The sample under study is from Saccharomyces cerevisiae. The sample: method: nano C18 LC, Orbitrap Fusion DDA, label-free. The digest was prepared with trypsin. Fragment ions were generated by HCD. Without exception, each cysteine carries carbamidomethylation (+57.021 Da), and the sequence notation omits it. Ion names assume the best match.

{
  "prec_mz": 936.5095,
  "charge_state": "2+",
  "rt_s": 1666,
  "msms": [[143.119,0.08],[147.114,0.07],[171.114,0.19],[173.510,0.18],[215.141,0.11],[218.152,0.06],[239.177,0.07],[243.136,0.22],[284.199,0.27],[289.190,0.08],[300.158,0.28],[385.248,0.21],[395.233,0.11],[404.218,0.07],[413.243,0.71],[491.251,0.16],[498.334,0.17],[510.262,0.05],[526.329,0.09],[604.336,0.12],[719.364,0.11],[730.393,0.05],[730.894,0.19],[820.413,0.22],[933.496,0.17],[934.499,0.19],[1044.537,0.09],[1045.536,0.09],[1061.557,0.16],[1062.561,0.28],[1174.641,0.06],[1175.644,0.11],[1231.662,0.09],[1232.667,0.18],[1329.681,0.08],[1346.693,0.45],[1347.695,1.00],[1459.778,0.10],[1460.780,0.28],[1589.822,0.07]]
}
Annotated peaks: 147.114 y1, 218.152 y2, 289.190 y3, 404.218 y4, 491.251 y5, 604.336 y6, 719.364 y7, 820.413 y8, 933.496 y9, 1061.557 y10, 1174.641 y11, 1231.662 y12, 1346.693 y13, 1459.778 y14, 730.393 y14^2, 171.114 b2, 284.199 b3, 413.243 b4, 526.329 b5, 1044.537 y10-NH3, 395.233 b4-H2O, 143.119 a2, 385.248 a4, 498.334 a5, 215.141 internal LT, 243.136 internal LE, 300.158 internal GLE, 934.499 y9 iso1, 1045.536 y10-NH3 iso1
Proposed peptide: LGLEIN(+0.98)GIQLTDLSDAAK [good]
Modified residues: deamidation on N6
Precursor error: +8.4 ppm
Intensity explained: 66%
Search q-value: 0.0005
Protein: Alpha-ketoglutarate-dependent sulfonate dioxygenase (JLP1, Q12358)
Position in protein: 122-139
Observed mass: 1871.004 Da